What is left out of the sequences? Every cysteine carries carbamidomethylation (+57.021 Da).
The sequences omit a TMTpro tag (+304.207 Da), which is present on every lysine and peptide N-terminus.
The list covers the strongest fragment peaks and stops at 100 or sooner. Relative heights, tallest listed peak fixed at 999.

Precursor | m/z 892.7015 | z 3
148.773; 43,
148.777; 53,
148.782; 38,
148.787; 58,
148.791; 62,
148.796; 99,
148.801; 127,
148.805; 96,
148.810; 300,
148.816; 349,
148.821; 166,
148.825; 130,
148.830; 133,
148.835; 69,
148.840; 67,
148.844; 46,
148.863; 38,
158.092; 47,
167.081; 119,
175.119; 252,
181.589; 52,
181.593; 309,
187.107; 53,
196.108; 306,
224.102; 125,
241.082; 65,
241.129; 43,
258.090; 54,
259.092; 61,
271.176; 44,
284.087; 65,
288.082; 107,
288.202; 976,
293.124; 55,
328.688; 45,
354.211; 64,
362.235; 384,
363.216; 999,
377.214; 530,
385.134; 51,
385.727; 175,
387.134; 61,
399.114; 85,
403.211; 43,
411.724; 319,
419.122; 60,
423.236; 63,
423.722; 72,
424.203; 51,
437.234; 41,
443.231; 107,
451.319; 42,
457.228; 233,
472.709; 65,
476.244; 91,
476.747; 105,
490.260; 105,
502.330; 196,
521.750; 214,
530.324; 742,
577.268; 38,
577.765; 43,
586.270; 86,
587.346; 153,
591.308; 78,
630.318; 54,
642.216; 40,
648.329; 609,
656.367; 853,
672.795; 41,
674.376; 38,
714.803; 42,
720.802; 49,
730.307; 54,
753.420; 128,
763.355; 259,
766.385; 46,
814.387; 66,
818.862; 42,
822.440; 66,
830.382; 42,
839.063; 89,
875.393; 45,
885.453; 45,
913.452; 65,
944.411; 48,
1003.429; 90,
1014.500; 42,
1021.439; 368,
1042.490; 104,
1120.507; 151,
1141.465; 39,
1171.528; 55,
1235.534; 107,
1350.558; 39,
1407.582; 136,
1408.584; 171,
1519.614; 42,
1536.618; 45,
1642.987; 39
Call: GPAGS[Phospho]PCEEGDDVEEDGTSDLR
Assignment confidence: confident
Calculated mass: 2675.0867 Da | Error: -1.5 ppm | Explained intensity: 47% | Backbone bonds with an ion: 15 of 21 | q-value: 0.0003 | Organism: Mus musculus | Residues the ladder does not order: P2-A3, S5-E8, S19-D20
Identified fragments: 288.202 y2, 656.367 b5-H3PO4, 530.324 b3, 648.329 y6, 362.235 b1, 1021.439 y9, 763.355 y7, 175.119 y1, 502.330 a3, 1408.584 y13 isotope, 587.346 b4, 1120.507 y10, 1407.582 y13, 753.420 b6-H3PO4, 1235.534 y11, 288.082 int(GDD), 490.260 y4, 1042.490 b8-H3PO4, 1003.429 y9-H2O, 591.308 y5, 241.082 int(EE-H2O), 913.452 b7-H3PO4, 387.134 int(PCE), 259.092 int(EE), 419.122 int(CEE), 1171.528 b9-H3PO4, 630.318 y6-H2O, 258.090 int(PC), 158.092 y1-NH3, 1536.618 y14, 271.176 y2-NH3, 1350.558 y12

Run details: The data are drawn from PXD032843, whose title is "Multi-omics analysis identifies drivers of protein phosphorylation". Biological source: Mus musculus. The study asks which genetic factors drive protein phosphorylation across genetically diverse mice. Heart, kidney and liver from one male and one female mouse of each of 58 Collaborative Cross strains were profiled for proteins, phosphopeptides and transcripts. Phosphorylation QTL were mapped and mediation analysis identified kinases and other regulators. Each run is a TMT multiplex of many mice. Urea lysis, reduction/alkylation, Lys-C/trypsin digestion, TMT16plex (heart, kidney) or TMT11plex (liver) labelling with pooled reference channel, Fe-NTA phosphopeptide enrichment; nanoLC on Orbitrap Eclipse/Lumos, SPS-MS3, FAIMS. Experimental condition: strain: Collaborative Cross strains (mixed in multiplex); material: heart; treatment: fasted 6 hours; extract: Fe-NTA phosphopeptide enrichment; multiplexed samples: male and female mice of 58 Collaborative Cross strains plus pooled reference. Digestion protease: trypsin. Frag. method: HCD.